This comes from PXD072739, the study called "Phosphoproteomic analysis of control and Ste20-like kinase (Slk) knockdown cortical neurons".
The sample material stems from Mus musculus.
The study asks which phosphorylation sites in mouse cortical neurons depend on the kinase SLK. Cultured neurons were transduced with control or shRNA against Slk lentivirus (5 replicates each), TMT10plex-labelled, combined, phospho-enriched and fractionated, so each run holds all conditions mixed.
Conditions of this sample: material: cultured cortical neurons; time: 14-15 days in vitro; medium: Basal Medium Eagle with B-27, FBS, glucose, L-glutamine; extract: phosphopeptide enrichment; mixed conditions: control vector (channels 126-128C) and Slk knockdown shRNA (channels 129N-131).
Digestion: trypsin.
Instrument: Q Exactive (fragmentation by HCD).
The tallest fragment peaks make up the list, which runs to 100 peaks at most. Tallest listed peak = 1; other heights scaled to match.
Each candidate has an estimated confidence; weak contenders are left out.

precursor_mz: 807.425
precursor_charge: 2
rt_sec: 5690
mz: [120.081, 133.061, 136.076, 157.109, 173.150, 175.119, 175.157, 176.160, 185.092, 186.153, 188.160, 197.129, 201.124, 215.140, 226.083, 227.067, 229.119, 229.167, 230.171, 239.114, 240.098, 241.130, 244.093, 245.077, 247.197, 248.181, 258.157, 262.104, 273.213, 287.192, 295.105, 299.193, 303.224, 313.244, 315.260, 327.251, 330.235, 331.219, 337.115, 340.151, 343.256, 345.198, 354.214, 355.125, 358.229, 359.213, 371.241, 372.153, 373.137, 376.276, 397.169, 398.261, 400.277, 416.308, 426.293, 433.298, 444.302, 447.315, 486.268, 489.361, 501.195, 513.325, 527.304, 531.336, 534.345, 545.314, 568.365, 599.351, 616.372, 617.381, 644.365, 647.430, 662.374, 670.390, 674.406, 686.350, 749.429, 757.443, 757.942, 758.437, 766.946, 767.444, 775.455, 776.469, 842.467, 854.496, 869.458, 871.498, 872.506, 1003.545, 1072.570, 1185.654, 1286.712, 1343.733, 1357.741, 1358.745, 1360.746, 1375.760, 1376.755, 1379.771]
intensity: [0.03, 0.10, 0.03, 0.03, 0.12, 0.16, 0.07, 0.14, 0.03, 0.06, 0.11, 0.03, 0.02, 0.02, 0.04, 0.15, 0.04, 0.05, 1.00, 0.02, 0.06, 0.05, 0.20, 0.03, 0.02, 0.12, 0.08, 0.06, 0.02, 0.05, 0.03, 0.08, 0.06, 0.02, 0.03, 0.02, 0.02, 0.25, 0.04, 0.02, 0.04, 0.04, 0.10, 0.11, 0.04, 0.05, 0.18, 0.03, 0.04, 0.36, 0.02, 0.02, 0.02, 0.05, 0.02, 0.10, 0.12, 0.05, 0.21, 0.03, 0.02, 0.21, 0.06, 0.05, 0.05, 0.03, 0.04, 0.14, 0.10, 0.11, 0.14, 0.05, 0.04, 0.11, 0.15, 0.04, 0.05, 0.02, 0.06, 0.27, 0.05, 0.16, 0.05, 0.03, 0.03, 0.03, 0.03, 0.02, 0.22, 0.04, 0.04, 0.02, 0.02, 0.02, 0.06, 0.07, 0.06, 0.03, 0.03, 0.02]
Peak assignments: 376.276 y1 +K[TMT6plex] | 433.298 y2 +G | 617.381 y4 +PS | 674.406 y5 +G | 775.455 y6 +T | 872.506 y7 +P | 1003.545 y8 +M | 331.219 b1 +[TMT6plex]-T | 444.302 b2 +L | 757.443 y6-H2O | 854.496 y7-H2O | 1072.570 y9-H3PO4 | 1185.654 y10-H3PO4 | 426.293 b2-H2O | 513.325 b3-H3PO4 | 644.365 b4-H3PO4 | 842.467 b6-H3PO4 | 303.224 a1 | 416.308 a2 | 758.437 prec-H3PO4^2 | 230.171 whole tag
Likeliest peptide: [TMT6plex]-TLS[Phospho]MPTGPSGK[TMT6plex]
Match confidence: almost certain, 99%
Lower-ranked matches: nothing close
Elemental formula: C61[13C]8H119N14[15N]2O23PS; Monoisotopic mass: 1612.8301 Da; Backbone bonds with an ion: 9 of 10; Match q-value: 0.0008; Organism: Mus musculus; Neutral mass: 1612.835 Da; Order not fixed by the main ion series: P8-S9